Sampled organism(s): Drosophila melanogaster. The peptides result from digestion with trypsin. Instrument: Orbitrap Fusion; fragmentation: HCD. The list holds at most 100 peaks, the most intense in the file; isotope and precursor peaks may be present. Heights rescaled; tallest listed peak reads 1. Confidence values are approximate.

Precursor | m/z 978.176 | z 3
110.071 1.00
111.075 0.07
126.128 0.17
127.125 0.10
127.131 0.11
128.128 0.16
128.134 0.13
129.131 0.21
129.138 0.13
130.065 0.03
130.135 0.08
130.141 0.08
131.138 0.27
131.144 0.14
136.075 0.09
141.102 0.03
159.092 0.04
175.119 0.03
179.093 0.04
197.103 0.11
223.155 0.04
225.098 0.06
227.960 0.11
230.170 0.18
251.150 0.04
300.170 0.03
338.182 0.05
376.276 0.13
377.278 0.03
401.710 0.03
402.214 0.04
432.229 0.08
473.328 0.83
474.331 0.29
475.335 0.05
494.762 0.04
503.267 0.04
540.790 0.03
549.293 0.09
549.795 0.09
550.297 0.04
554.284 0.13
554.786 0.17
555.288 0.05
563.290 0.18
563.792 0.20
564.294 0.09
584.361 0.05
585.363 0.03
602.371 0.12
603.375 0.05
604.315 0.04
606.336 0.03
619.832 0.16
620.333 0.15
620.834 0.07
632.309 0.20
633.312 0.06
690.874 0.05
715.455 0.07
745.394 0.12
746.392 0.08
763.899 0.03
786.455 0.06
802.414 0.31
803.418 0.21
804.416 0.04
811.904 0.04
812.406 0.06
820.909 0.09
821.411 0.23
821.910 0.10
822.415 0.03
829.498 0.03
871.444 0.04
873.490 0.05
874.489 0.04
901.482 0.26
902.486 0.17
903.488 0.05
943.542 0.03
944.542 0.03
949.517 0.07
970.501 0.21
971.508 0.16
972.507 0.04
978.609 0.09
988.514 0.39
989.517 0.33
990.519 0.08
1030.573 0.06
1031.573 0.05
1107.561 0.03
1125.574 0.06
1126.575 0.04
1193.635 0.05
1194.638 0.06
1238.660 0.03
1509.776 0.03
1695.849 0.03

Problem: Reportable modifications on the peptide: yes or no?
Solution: Yes; a TMT 6/10/11-plex tag on the N-terminus and a TMT 6/10/11-plex tag on K22.

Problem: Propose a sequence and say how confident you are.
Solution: (+229.16)-SDAELGVSHLWTDVYSNNLEPK(+229.16) (very strong, 99%)

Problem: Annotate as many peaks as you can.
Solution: 376.28 [y1]; 473.33 [y2]; 602.37 [y3]; 715.46 [y4]; 829.50 [y5]; 943.54 [y6]; 1030.57 [y7]; 1193.64 [y8]; 432.23 [b2]; 503.27 [b3]; 632.31 [b4]; 745.39 [b5]; 802.41 [b6]; 901.48 [b7]; 988.51 [b8]; 1125.57 [b9]; 563.29 [b9²⁺]; 1238.66 [b10]; 619.83 [b10²⁺]; 820.91 [b13²⁺]; 584.36 [y3-H2O]; 970.50 [b8-H2O]; 1107.56 [b9-H2O]; 554.28 [b9-H2O²⁺]; 811.90 [b13-H2O²⁺]; 604.32 [a4]; 873.49 [a7]; 197.10 [internal SH-CO]; 223.16 [internal HL-CO]; 225.10 [internal SH]; 251.15 [internal HL]; 300.17 [internal LW]; 338.18 [internal SHL]; 110.07 [immonium H]; 136.08 [immonium Y]; 159.09 [immonium W]; 230.17 [tag ion]; 126.13 [tag reporter]; 127.13 [tag reporter]; 127.13 [tag reporter]; 128.13 [tag reporter]; 128.13 [tag reporter]; 129.13 [tag reporter]; 129.14 [tag reporter]; 130.14 [tag reporter]; 130.14 [tag reporter]; 131.14 [tag reporter]; 131.14 [tag reporter]; 111.08 [immonium H+i]; 377.28 [y1+i]; 474.33 [y2+i]; 475.34 [y2+2i]; 554.79 [b9-H2O²⁺+i]; 555.29 [b9-H2O²⁺+2i]; 563.79 [b9²⁺+i]; 564.29 [b9²⁺+2i]; 585.36 [y3-H2O+i]; 603.38 [y3+i]; 620.33 [b10²⁺+i]; 620.83 [b10²⁺+2i]; 633.31 [b4+i]; 746.39 [b5+i]; 803.42 [b6+i]; 804.42 [b6+2i]; 812.41 [b13-H2O²⁺+i]; 874.49 [a7+i]; 902.49 [b7+i]; 903.49 [b7+2i]; 944.54 [y6+i]; 971.51 [b8-H2O+i]; 972.51 [b8-H2O+2i]; 989.52 [b8+i]; 990.52 [b8+2i]; 1031.57 [y7+i]; 1126.58 [b9+i]; 1194.64 [y8+i]

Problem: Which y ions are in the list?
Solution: y1, y2, y3, y4, y5, y6, y7 and y8.

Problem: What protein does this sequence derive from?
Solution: Pyruvate dehydrogenase E1 component subunit alpha (Pdha1, Q7KVX1), residues 402 to 423.

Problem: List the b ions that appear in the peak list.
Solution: b2, b3, b4, b5, b6, b7, b8, b9, b10 and b13.

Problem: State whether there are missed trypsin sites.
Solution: None were missed.